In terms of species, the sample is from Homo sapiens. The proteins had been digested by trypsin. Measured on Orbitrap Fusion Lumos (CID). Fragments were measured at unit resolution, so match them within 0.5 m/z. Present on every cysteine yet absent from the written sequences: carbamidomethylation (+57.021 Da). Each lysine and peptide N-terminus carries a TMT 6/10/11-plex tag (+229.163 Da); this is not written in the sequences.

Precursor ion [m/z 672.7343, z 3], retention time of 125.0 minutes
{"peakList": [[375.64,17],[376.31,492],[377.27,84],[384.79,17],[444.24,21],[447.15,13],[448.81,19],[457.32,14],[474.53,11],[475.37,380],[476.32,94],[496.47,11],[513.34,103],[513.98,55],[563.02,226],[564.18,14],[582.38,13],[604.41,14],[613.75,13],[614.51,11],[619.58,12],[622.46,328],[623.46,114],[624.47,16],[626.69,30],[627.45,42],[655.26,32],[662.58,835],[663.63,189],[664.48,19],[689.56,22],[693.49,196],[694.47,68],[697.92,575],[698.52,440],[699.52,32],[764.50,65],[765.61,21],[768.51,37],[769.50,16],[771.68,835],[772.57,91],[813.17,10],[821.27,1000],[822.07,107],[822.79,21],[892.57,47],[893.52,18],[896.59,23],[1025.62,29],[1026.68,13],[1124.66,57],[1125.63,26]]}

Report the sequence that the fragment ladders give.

The precursor at m/z 672.7343 with charge 3+ has a neutral mass of 2015.181 Da.

The y ions, taken from the C-terminus, build up from water plus a proton (19.018):
y1 376.31: +357.29 = K(+229.16)
y2 475.37: +99.06 = V
y3 622.46: +147.09 = F
y4 693.49: +71.03 = A
y5 764.50: +71.01 = A
y6 892.57: +128.07 = Q
Gap from the last y ion to MH+: 1123.62 = a stretch that the mass alone does not identify

Reading from the N-terminal end, the b series starts at a proton (1.007):
b2 444.24: +443.23 = a gap that could be D + V, or L/I + T, after taking off the terminal +229.16
b 768.51: +324.27 = a stretch that the mass alone does not identify
b 896.59: +128.08 = Q
b 1025.62: +129.03 = E
b 1124.66: +99.04 = V

Partial sequence: (443.23 Da)(324.27 Da)QEVQAAFVK.

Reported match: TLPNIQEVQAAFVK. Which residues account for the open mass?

Gap 443.23 -> [TMT6plex]-TL (443.295)
Gap 324.27 -> PNI (324.180)
The peptide's calculated mass is 2015.182 Da.

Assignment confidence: 0.99
What each peak is:
y1	376.31
y1 isotope	377.27
b2	444.24
y2	475.37
y2 isotope	476.32
a3 or b7++	513.34
b8++	563.02
y3	622.46
y3 isotope	623.46
b10++	662.58
y4	693.49
y4 isotope	694.47
b11++	697.92
y5	764.50
y5 isotope	765.61
b5	768.51
b5 isotope	769.50
b12++	771.68
b13++	821.27
y6	892.57
y6 isotope	893.52
b6	896.59
b7	1025.62
b7 isotope	1026.68
b8	1124.66
b8 isotope	1125.63